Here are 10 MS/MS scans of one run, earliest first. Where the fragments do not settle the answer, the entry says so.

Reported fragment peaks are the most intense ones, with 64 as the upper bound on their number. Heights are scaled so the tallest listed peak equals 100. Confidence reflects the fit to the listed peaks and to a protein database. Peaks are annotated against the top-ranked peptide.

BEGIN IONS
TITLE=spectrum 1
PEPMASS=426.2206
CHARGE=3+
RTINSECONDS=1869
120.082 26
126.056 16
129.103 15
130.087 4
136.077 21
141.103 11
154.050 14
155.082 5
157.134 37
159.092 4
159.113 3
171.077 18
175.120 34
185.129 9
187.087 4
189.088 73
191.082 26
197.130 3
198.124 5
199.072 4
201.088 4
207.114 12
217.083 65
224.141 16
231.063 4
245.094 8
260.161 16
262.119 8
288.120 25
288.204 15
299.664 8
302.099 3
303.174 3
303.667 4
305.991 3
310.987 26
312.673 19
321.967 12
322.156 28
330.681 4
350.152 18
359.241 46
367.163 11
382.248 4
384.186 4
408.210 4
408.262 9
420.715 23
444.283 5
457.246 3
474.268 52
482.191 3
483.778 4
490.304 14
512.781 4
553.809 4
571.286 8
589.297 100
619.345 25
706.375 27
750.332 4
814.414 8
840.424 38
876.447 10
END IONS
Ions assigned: 175.120 [y(1)+]; 288.204 [y(2)+]; 359.241 [y(3)+]; 474.268 [y(4)+]; 589.297 [y(5)+]; 876.447 [y(8)+]; 217.083 [b(2)+]; 288.120 [b(3)+]; 457.246 [y(4)-NH3+]; 571.286 [y(5)-H2O+]; 199.072 [b(2)-H2O+]; 189.088 [a(2)+]; 157.134 [internal AI-CO]; 185.129 [internal AI]; 201.088 [internal EA]; 231.063 [internal DD]; 302.099 [internal DDA]
Proposed sequence: SEAITSVDDAIR (prob. 0.99)
Taxon: Homo sapiens
Neutral mass: 1275.640 Da

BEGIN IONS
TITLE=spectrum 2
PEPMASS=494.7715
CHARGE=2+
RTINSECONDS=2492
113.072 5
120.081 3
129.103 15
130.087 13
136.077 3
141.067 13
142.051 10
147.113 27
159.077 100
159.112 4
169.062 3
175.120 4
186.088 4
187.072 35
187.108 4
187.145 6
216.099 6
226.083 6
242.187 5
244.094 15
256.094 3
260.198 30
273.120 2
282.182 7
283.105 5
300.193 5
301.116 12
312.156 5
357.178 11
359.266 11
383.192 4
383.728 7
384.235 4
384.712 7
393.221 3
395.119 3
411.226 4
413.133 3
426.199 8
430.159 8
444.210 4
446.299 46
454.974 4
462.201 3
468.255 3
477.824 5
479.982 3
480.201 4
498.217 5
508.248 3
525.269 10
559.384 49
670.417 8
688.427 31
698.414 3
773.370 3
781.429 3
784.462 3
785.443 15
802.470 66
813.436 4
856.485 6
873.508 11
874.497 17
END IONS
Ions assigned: 147.113 [y(1)+]; 260.198 [y(2)+]; 359.266 [y(3)+]; 446.299 [y(4)+]; 559.384 [y(5)+]; 688.427 [y(6)+]; 802.470 [y(7)+]; 873.508 [y(8)+]; 187.072 [b(2)+]; 301.116 [b(3)+]; 430.159 [b(4)+]; 129.103 [y(1)-H2O+]; 130.087 [y(1)-NH3+]; 242.187 [y(2)-H2O+]; 670.417 [y(6)-H2O+]; 784.462 [y(7)-H2O+]; 785.443 [y(7)-NH3+]; 856.485 [y(8)-NH3+]; 169.062 [b(2)-H2O+]; 283.105 [b(3)-H2O+]; 413.133 [b(4)-NH3+]; 159.077 [a(2)+]; 273.120 [a(3)+]; 159.112 [internal SV-CO]; 186.088 [internal AN]; 187.108 [internal SV]; 216.099 [internal NE-CO]; 226.083 [internal NE-H2O]; 244.094 [internal NE]; 282.182 [internal LSV-H2O]; 300.193 [internal LSV]; 357.178 [internal NEL]; 444.210 [internal NELS]
Proposed sequence: N(deam)ANELSVLK (prob. 0.99)
Taxon: Homo sapiens
Neutral mass: 987.528 Da

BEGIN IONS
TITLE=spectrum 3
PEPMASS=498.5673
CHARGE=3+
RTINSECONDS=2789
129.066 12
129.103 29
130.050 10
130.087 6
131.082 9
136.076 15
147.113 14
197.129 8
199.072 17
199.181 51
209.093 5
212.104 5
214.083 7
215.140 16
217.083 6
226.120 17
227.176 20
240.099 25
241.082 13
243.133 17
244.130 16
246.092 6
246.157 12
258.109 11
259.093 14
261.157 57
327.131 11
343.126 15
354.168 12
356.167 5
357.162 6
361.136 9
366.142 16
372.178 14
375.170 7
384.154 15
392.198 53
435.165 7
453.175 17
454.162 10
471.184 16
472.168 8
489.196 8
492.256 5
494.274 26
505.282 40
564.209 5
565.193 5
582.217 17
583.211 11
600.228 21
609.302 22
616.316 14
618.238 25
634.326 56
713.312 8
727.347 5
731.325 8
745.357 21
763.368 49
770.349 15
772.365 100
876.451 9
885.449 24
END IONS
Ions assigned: 147.113 [y(1)+]; 261.157 [y(2)+]; 131.082 [y(2)++]; 392.198 [y(3)+]; 505.282 [y(4)+]; 634.326 [y(5)+]; 763.368 [y(6)+]; 876.451 [y(7)+]; 258.109 [b(2)+]; 489.196 [b(5)+]; 618.238 [b(6)+]; 731.325 [b(7)+]; 129.103 [y(1)-H2O+]; 130.087 [y(1)-NH3+]; 244.130 [y(2)-NH3+]; 375.170 [y(3)-NH3+]; 616.316 [y(5)-H2O+]; 745.357 [y(6)-H2O+]; 240.099 [b(2)-H2O+]; 241.082 [b(2)-NH3+]; 327.131 [b(3)-H2O+]; 384.154 [b(4)-H2O+]; 471.184 [b(5)-H2O+]; 472.168 [b(5)-NH3+]; 600.228 [b(6)-H2O+]; 713.312 [b(7)-H2O+]; 199.072 [internal Q(deam)S-H2O]; 215.140 [internal EL-CO]; 217.083 [internal Q(deam)S]; 243.133 [internal EL]; 246.092 [internal MN]; 259.093 [internal EE]; 354.168 [internal ELE-H2O]; 361.136 [internal Q(deam)SGS]; 372.178 [internal ELE]
Proposed sequence: QQ(deam)SGSELEELMNK (prob. 0.85) / Q(deam)QSGSELEELMNK (prob. 0.15)
Taxon: Homo sapiens
Neutral mass: 1492.680 Da

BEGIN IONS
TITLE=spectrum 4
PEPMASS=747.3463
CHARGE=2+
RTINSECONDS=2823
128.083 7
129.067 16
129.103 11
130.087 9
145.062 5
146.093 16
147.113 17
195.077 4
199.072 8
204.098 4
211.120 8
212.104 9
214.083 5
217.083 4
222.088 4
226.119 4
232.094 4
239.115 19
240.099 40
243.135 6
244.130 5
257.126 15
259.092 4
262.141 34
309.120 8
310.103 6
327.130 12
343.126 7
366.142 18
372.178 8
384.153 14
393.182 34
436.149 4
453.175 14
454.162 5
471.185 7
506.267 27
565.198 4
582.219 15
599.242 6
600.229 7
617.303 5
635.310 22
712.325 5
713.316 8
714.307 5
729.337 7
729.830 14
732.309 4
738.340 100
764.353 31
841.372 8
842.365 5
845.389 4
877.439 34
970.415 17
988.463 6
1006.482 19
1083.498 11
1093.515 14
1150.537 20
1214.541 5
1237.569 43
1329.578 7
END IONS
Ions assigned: 147.113 [y(1)+]; 262.141 [y(2)+]; 393.182 [y(3)+]; 506.267 [y(4)+]; 635.310 [y(5)+]; 764.353 [y(6)+]; 877.439 [y(7)+]; 1006.482 [y(8)+]; 1093.515 [y(9)+]; 1150.537 [y(10)+]; 1237.569 [y(11)+]; 257.126 [b(2)+]; 129.103 [y(1)-H2O+]; 130.087 [y(1)-NH3+]; 244.130 [y(2)-H2O+]; 617.303 [y(5)-H2O+]; 988.463 [y(8)-H2O+]; 239.115 [b(2)-H2O+]; 240.099 [b(2)-NH3+]; 327.130 [b(3)-NH3+]; 384.153 [b(4)-NH3+]; 471.185 [b(5)-NH3+]; 599.242 [b(6)-H2O+]; 600.229 [b(6)-NH3+]; 712.325 [b(7)-H2O+]; 713.316 [b(7)-NH3+]; 841.372 [b(8)-H2O+]; 970.415 [b(9)-H2O+]; 1083.498 [b(10)-H2O+]; 1214.541 [b(11)-H2O+]; 1329.578 [b(12)-H2O+]; 738.340 [prec-H2O++]; 145.062 [internal SG]; 199.072 [internal SE-H2O]; 214.083 [internal SGS-H2O]; 217.083 [internal SE]; 232.094 [internal SGS]; 243.135 [internal EL]; 259.092 [internal EE]; 372.178 [internal ELE]
Proposed sequence: QQSGSELEELMN(deam)K (prob. 0.99)
Taxon: Homo sapiens
Neutral mass: 1492.678 Da

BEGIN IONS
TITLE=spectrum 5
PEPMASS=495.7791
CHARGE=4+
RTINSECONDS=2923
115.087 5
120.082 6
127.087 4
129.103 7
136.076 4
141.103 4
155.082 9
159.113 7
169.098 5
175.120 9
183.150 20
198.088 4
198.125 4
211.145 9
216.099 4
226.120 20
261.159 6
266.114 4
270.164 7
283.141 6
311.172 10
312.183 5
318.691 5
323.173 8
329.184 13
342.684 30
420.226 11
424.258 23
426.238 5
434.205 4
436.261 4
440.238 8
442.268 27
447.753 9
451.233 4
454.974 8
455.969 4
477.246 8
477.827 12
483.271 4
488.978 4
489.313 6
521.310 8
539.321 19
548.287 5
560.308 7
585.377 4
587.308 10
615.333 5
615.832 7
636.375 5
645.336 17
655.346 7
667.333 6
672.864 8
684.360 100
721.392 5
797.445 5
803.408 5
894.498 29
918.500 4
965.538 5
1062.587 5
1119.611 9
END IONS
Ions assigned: 175.120 [y(1)+]; 312.183 [y(2)+]; 440.238 [y(3)+]; 587.308 [y(4)+]; 684.360 [y(5)+]; 342.684 [y(5)++]; 797.445 [y(6)+]; 894.498 [y(7)+]; 447.753 [y(7)++]; 965.538 [y(8)+]; 483.271 [y(8)++]; 1062.587 [y(9)+]; 1119.611 [y(10)+]; 560.308 [y(10)++]; 672.864 [y(12)++]; 721.392 [y(13)++]; 216.099 [b(2)+]; 329.184 [b(3)+]; 442.268 [b(4)+]; 539.321 [b(5)+]; 636.375 [b(6)+]; 918.500 [b(9)+]; 667.333 [y(5)-NH3+]; 198.088 [b(2)-H2O+]; 311.172 [b(3)-H2O+]; 424.258 [b(4)-H2O+]; 521.310 [b(5)-H2O+]; 127.087 [internal GP-CO]; 141.103 [internal PA-CO]; 155.082 [internal GP]; 169.098 [internal PA]; 183.150 [internal LP-CO]; 198.125 [internal PQ-CO]; 211.145 [internal LP]; 226.120 [internal PQ]; 283.141 [internal PQG]; 323.173 [internal PPQ]; 420.226 [internal PPPQ]; 451.233 [internal PQGPA]; 477.246 [internal PPPQG]; 548.287 [internal PPQGPA]; 120.082 [immonium F]
Proposed sequence: QSILPPPQGPAPIPFQHR (prob. 0.99)
Taxon: Homo sapiens
Neutral mass: 1979.087 Da

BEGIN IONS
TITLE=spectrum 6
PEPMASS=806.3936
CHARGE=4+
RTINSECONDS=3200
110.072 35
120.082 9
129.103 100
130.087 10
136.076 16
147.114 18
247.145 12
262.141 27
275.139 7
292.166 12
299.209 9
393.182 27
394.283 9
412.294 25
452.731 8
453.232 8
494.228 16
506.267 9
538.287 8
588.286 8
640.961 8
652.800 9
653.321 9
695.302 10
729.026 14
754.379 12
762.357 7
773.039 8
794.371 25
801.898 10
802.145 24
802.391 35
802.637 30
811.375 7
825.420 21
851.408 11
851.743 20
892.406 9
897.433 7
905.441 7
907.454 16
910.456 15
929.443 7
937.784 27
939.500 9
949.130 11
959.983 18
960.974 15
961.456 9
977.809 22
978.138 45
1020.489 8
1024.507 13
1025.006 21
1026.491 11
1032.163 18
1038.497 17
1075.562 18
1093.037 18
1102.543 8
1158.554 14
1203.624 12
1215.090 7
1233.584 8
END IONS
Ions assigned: 147.114 [y(1)+]; 262.141 [y(2)+]; 393.182 [y(3)+]; 506.267 [y(4)+]; 754.379 [y(6)+]; 825.420 [y(7)+]; 1075.562 [y(9)+]; 538.287 [y(9)++]; 1203.624 [y(10)+]; 959.983 [y(16)++]; 1024.507 [y(17)++]; 1093.037 [y(18)++]; 729.026 [y(18)+++]; 1158.554 [y(19)++]; 1215.090 [y(20)++]; 910.456 [y(23)+++]; 977.809 [y(25)+++]; 1032.163 [y(26)+++]; 292.166 [b(2)+]; 494.228 [b(4)+]; 695.302 [b(6)+]; 794.371 [b(7)+]; 907.454 [b(8)+]; 1038.497 [b(9)+]; 588.286 [b(10)++]; 652.800 [b(11)++]; 892.406 [b(15)++]; 640.961 [b(16)+++]; 762.357 [b(19)+++]; 129.103 [y(1)-H2O+]; 130.087 [y(1)-NH3+]; 275.139 [b(2)-NH3+]; 1020.489 [b(9)-H2O+]; 802.145 [prec-NH3++++]; 110.072 [immonium H]; 120.082 [immonium F]; 136.076 [immonium Y]; 802.391 [prec-NH3++++ isotope]; 802.637 [prec-NH3++++ 2nd isotope]; 978.138 [y(25)+++ isotope]; 1025.006 [y(17)++ isotope]
Proposed sequence: KYSN(deam)SNVIMHETSQYHVQHLATFIMDK (prob. 0.75) / KYSNSN(deam)VIMHETSQYHVQHLATFIMDK (prob. 0.20)
Taxon: Homo sapiens
Neutral mass: 3221.545 Da

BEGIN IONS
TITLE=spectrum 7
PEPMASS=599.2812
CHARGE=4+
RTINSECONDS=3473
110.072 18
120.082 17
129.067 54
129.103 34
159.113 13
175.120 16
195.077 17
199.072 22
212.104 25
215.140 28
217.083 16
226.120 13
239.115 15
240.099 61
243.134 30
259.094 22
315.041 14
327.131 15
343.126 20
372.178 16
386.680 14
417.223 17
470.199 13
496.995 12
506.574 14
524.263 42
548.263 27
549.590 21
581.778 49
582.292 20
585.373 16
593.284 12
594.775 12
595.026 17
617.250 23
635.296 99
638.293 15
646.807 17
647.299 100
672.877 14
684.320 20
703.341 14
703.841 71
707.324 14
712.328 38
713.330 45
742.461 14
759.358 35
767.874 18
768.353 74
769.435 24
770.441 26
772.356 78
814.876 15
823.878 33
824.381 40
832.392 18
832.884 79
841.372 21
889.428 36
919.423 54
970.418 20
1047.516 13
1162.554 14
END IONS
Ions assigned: 175.120 [y(1)+]; 417.223 [y(3)+]; 548.263 [y(4)+]; 635.296 [y(5)+]; 772.356 [y(6)+]; 386.680 [y(6)++]; 919.423 [y(7)+]; 1047.516 [y(8)+]; 524.263 [y(8)++]; 1162.554 [y(9)+]; 581.778 [y(9)++]; 647.299 [y(10)++]; 703.841 [y(11)++]; 832.884 [y(13)++]; 889.428 [y(14)++]; 593.284 [y(14)+++]; 684.320 [y(17)+++]; 713.330 [y(18)+++]; 617.250 [b(6)+]; 638.293 [y(10)-H2O++]; 759.358 [y(12)-H2O++]; 823.878 [y(13)-H2O++]; 239.115 [b(2)-H2O+]; 240.099 [b(2)-NH3+]; 327.131 [b(3)-NH3+]; 470.199 [b(5)-H2O+]; 712.328 [b(7)-H2O+]; 841.372 [b(8)-H2O+]; 970.418 [b(9)-H2O+]; 594.775 [prec-H2O++++]; 595.026 [prec-NH3++++]; 199.072 [internal SE-H2O]; 215.140 [internal EL-CO]; 217.083 [internal SE]; 243.134 [internal EL]; 259.094 [internal EE]; 372.178 [internal ELE]; 110.072 [immonium H]; 120.082 [immonium F]; 824.381 [y(13)-H2O++ isotope]
Proposed sequence: QQSGSELEELMN(deam)KFHSMNQR (prob. 0.99)
Taxon: Homo sapiens
Neutral mass: 2393.096 Da

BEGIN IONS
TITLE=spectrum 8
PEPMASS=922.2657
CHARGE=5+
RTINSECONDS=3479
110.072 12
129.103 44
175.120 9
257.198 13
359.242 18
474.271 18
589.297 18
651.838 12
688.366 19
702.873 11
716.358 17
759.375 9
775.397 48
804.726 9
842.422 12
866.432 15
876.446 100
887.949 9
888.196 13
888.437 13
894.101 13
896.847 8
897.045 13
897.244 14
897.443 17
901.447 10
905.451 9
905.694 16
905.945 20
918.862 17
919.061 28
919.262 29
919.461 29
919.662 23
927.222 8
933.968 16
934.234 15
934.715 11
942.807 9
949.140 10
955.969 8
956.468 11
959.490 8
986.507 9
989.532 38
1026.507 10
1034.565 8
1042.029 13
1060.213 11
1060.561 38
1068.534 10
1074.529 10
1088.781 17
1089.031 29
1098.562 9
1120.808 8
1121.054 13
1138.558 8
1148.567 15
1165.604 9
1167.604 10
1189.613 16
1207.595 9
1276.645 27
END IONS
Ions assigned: 175.120 [y(1)+]; 359.242 [y(3)+]; 474.271 [y(4)+]; 589.297 [y(5)+]; 688.366 [y(6)+]; 775.397 [y(7)+]; 876.446 [y(8)+]; 989.532 [y(9)+]; 1060.561 [y(10)+]; 1189.613 [y(11)+]; 1276.645 [y(12)+]; 702.873 [y(13)++]; 1042.029 [y(19)++]; 1098.562 [y(20)++]; 257.198 [b(2)+]; 129.103 [b(2)++]; 1034.565 [b(9)+]; 1165.604 [b(10)+]; 651.838 [b(11)++]; 716.358 [b(12)++]; 955.969 [b(16)++]; 804.726 [b(20)+++]; 842.422 [b(21)+++]; 986.507 [b(25)+++]; 918.862 [prec-NH3^5]; 110.072 [immonium H]; 919.061 [prec-NH3^5 isotope]; 919.262 [prec-NH3^5 2nd isotope]; 919.461 [prec-NH3^5 3rd isotope]; 956.468 [b(16)++ isotope]
Proposed sequence: KKYSNSNVIMHETSQYHVQHLATFIMDKSEAITSVDDAIR (prob. 0.99)
Taxon: Homo sapiens
Neutral mass: 4606.292 Da

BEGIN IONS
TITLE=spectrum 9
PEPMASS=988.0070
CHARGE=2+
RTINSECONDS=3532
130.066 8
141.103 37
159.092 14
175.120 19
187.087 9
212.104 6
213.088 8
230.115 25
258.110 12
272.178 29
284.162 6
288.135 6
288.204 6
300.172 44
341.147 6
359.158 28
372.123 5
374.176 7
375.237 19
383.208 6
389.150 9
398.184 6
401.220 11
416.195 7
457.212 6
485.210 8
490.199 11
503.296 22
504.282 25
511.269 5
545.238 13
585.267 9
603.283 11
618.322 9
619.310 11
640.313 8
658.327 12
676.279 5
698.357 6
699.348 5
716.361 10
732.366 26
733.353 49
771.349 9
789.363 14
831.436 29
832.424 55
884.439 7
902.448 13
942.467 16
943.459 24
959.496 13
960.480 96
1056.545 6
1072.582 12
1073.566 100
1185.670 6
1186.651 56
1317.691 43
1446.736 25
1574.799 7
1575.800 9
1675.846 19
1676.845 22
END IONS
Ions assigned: 175.120 [y(1)+]; 288.204 [y(2)+]; 375.237 [y(3)+]; 503.296 [y(4)+]; 618.322 [y(5)+]; 733.353 [y(6)+]; 832.424 [y(7)+]; 960.480 [y(8)+]; 1073.566 [y(9)+]; 1186.651 [y(10)+]; 1317.691 [y(11)+]; 1446.736 [y(12)+]; 1574.799 [y(13)+]; 1675.846 [y(14)+]; 300.172 [b(2)+]; 401.220 [b(3)+]; 658.327 [b(5)+]; 789.363 [b(6)+]; 902.448 [b(7)+]; 942.467 [y(8)-H2O+]; 943.459 [y(8)-NH3+]; 1056.545 [y(9)-NH3+]; 383.208 [b(3)-H2O+]; 511.269 [b(4)-H2O+]; 640.313 [b(5)-H2O+]; 771.349 [b(6)-H2O+]; 884.439 [b(7)-H2O+]; 272.178 [a(2)+]; 212.104 [internal TQ-H2O]; 230.115 [internal TQ]; 258.110 [internal QE]; 288.135 [internal WT]; 341.147 [internal TQE-H2O]; 359.158 [internal TQE]; 374.176 [internal EML]; 389.150 [internal QEM]; 398.184 [internal WTQ-H2O]; 416.195 [internal WTQ]; 490.199 [internal TQEM]; 545.238 [internal WTQE]; 159.092 [immonium W]; 1575.800 [y(13)+ isotope]; 1676.845 [y(14)+ isotope]
Proposed sequence: IWTQEMLLQVN(deam)DQSLR (prob. 0.55) / IWTQEMLLQVNDQ(deam)SLR (prob. 0.40)
Taxon: Homo sapiens
Neutral mass: 1973.999 Da

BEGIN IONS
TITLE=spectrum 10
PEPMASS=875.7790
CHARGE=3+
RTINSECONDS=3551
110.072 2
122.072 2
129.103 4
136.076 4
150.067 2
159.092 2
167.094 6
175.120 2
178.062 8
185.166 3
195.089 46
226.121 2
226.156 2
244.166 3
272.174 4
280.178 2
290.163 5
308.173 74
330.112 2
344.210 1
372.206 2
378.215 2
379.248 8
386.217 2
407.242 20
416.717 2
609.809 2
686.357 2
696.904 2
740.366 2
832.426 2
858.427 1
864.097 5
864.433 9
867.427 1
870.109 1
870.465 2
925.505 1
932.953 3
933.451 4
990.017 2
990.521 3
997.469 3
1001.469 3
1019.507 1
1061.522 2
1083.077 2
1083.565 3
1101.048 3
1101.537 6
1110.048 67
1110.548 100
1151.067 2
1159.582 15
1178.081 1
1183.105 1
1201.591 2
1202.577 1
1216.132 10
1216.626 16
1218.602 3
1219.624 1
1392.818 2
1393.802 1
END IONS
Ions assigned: 175.120 [y(1)+]; 272.174 [y(2)+]; 832.426 [y(6)+]; 416.717 [y(6)++]; 1218.602 [y(10)+]; 609.809 [y(10)++]; 867.427 [y(14)++]; 932.953 [y(15)++]; 997.469 [y(16)++]; 1061.522 [y(17)++]; 1110.048 [y(18)++]; 1159.582 [y(19)++]; 1216.132 [y(20)++]; 195.089 [b(2)+]; 308.173 [b(3)+]; 407.242 [b(4)+]; 1001.469 [y(8)-NH3+]; 1201.591 [y(10)-NH3+]; 858.427 [y(14)-H2O++]; 1101.048 [y(18)-H2O++]; 1101.537 [y(18)-NH3++]; 1151.067 [y(19)-NH3++]; 290.163 [b(3)-H2O+]; 167.094 [a(2)+]; 280.178 [a(3)+]; 379.248 [a(4)+]; 870.109 [prec-NH3+++]; 226.156 [internal PK]; 686.357 [internal PKEMSL]; 110.072 [immonium H]; 159.092 [immonium W]; 933.451 [y(15)++ isotope]; 1110.548 [y(18)++ isotope]; 1216.626 [y(20)++ isotope]
Proposed sequence: GHLVPKEMSLWESLGESWMRPR (prob. 0.99)
Taxon: Homo sapiens
Neutral mass: 2624.315 Da

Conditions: The sample was obtained from Homo sapiens. Peptides were generated by digestion with trypsin. The method of fragmentation was HCD.